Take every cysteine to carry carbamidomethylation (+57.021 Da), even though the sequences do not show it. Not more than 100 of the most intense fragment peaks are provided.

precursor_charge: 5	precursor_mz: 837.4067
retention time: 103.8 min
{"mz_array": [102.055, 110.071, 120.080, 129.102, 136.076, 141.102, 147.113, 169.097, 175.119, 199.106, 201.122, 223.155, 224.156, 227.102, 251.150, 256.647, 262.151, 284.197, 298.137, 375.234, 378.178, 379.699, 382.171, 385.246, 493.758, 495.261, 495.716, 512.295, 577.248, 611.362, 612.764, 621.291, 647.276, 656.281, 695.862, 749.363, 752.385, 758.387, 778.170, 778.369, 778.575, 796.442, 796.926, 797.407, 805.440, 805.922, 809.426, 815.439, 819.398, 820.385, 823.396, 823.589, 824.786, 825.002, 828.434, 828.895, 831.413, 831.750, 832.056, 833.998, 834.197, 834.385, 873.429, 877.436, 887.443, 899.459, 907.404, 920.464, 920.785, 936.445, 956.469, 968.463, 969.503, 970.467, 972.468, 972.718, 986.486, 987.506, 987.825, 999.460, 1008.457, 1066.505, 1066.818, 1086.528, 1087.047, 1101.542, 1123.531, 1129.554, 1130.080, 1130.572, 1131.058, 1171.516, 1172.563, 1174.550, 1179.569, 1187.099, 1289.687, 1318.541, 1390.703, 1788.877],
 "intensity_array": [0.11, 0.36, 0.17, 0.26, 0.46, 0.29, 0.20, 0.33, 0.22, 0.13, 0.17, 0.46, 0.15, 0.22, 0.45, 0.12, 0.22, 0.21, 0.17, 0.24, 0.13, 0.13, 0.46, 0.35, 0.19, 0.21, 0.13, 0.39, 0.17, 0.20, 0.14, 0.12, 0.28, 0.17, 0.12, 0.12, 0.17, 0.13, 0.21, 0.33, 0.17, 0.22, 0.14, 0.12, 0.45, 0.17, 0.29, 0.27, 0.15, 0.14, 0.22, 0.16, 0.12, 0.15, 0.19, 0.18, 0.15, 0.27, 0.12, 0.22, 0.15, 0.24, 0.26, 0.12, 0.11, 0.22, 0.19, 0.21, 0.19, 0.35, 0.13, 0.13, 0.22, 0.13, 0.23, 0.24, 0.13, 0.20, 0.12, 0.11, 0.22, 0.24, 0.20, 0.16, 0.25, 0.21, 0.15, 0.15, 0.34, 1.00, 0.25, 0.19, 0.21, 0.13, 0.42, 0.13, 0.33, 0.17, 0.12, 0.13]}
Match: APEPNNHTEYASIETGKVPRPEDTLTYADLDM(+15.99)VHLSR (99%)
Chemical formula: C180H280N50O63S | Explained intensity: 30% | Backbone bonds with an ion: 18 of 36 | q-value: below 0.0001
Peaks accounted for: 175.12 y1; 262.15 y2; 375.23 y3; 512.30 y4; 256.65 y4^2; 611.36 y5; 758.39 y6; 379.70 y6^2; 873.43 y7; 493.76 y8^2; 1101.54 y9; 1172.56 y10; 877.44 y23^3; 920.46 y24^3; 169.10 b2; 298.14 b3; 495.72 b9^2; 577.25 b10^2; 612.76 b11^2; 656.28 b12^2; 1066.51 b29^3; 495.26 y4-NH3; 809.43 y7-CH4SO; 647.28 b12-H2O^2; 141.10 a2; 834.00 parent-NH3^5; 102.06 imm(E); 110.07 imm(H); 136.08 imm(Y); 834.20 parent-NH3^5 M+1

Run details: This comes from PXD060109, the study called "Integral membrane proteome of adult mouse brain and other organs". Organism: Mus musculus. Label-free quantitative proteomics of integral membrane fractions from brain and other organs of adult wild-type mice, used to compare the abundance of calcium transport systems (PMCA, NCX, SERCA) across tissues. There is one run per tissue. Experimental condition: genotype: wild type; material: forebrain; extract: integral membrane fraction (carbonate-extracted); time: adult. The protease used was trypsin.